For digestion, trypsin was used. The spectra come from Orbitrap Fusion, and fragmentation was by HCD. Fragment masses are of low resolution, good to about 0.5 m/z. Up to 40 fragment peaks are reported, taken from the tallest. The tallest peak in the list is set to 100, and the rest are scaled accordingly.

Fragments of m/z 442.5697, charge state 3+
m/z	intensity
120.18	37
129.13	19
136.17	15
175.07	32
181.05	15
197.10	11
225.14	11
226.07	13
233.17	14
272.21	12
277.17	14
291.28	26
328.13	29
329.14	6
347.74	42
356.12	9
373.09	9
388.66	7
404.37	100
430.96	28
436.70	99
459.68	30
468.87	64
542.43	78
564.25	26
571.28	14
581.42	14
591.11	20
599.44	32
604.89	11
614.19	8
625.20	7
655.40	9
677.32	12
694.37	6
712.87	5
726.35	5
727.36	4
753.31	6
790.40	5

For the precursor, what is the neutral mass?
Computed: 1324.687 Da. Method: (m/z − 1.00728) × 3.

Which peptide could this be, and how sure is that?
QNFELLYSRR (very high)

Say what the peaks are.
120.18 imm F
136.17 imm Y
175.07 y1
225.14 b2-H2O
226.07 b2-NH3
291.28 y4^2
347.74 y5^2
373.09 b3-NH3 or b6^2
404.37 y6^2
436.70 p-H2O^3
468.87 y7^2
542.43 y8^2
564.25 y4-NH3
581.42 y4
599.44 y9^2
614.19 b5-H2O
694.37 y5
790.40 y6-NH3

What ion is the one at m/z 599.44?
The ion at m/z 599.44 is y9^2, corresponding to the last 9 residues (NFELLYSRR), charge 2+.